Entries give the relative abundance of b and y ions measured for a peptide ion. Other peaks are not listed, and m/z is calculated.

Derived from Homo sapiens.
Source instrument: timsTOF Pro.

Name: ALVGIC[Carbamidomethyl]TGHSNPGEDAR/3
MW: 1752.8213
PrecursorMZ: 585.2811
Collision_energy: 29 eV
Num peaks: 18
246.16 74 y2
341.22 86 b4
361.18 37 y3
490.23 48 y4
520.23 93 y10^2
547.25 60 y5
570.76 66 y11^2
644.30 44 y6
650.77 100 y12^2
707.31 53 y13^2
735.82 75 y14^2
758.34 58 y7
785.36 50 y15^2
841.90 64 y16^2
845.37 82 y8
982.43 45 y9
1039.46 35 y10
1140.50 34 y11

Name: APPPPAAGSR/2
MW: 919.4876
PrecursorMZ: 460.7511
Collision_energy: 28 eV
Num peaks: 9
319.17 24 y3
390.21 79 y4
460.26 19 b5
461.25 33 y5
531.29 33 b6
558.30 53 y6
655.35 76 y7
752.40 100 y8
849.46 27 y9

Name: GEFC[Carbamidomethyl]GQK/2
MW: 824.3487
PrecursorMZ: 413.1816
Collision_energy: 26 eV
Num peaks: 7
275.17 37 y2
332.19 34 y3
334.14 31 b3
492.22 82 y4
551.19 2 b5
639.29 100 y5
679.25 32 b6

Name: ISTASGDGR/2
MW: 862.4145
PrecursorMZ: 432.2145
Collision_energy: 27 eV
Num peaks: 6
232.14 39 y2
404.19 49 y4
491.22 100 y5
562.26 89 y6
663.31 94 y7
750.34 67 y8

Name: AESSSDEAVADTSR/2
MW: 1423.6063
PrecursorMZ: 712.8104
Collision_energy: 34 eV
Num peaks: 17
201.09 100 b2
288.12 75 b3
363.20 24 y3
462.18 31 b5
478.23 68 y4
549.26 53 y5
577.21 37 b6
648.33 55 y6
706.25 10 b7
719.37 31 y7
777.29 45 b8
848.41 70 y8
876.36 25 b9
963.44 75 y9
1050.47 68 y10
1137.50 51 y11
1224.53 32 y12

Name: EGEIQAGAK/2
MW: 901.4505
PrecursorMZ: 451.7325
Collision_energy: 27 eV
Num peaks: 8
275.17 86 y3
346.21 51 y4
429.20 39 b4
474.27 48 y5
587.35 100 y6
685.32 62 b7
716.39 65 y7
773.42 40 y8

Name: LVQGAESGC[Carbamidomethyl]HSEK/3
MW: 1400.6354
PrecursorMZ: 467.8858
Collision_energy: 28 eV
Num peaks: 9
330.64 74 y5^2
402.67 100 y7^2
500.25 69 y4
685.35 44 b7
717.30 80 y6
804.33 23 y7
933.37 37 y8
1004.41 36 y9
1061.43 42 y10